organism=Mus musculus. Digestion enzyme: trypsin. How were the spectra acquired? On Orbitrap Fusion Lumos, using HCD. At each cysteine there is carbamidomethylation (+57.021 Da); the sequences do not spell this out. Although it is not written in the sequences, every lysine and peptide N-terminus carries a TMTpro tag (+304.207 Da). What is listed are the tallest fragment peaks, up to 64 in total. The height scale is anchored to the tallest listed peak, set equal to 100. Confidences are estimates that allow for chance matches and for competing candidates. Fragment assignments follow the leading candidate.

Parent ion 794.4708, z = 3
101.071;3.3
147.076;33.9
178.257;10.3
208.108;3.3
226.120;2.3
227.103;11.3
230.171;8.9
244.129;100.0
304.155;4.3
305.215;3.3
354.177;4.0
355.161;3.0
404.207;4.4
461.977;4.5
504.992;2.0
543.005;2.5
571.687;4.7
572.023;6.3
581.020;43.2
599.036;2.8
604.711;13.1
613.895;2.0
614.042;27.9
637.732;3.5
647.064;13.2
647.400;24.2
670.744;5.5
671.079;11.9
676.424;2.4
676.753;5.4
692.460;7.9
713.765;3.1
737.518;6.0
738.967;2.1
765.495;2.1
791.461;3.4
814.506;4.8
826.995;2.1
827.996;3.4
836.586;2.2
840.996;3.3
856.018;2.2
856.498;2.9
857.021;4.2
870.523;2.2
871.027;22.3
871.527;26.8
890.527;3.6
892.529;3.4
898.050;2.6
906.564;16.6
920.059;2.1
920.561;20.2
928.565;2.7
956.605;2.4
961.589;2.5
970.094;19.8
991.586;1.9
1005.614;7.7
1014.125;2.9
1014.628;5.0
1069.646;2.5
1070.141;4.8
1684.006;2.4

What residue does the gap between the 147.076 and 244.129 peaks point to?
The difference is 97.053, which corresponds to proline (P), residue mass 97.053.

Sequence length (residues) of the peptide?
Number of residues: 13.

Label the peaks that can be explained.
147.076 (y1 +Q), 244.129 (y2 +P), 737.518 (b1 +K), 836.586 (b2 +V), 692.460 (b4++ +KD), 871.027 (b7++ +ENN), 920.561 (b8++ +V), 970.094 (b9++ +V), 1005.614 (b10++ +A), 1069.646 (b11++ +Q), 226.120 (y2-H2O), 227.103 (y2-NH3), 354.177 (y3-H2O), 355.161 (y3-NH3), 961.589 (b9-NH3++), 101.071 (Q immonium), 305.215 (tag ion), 871.527 (b7++ M+1), 1070.141 (b11++ M+1)

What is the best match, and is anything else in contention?
- KVKDENNVVAQPQ | 99%

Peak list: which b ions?
b1, b2, b4, b7, b8, b9, b10 and b11.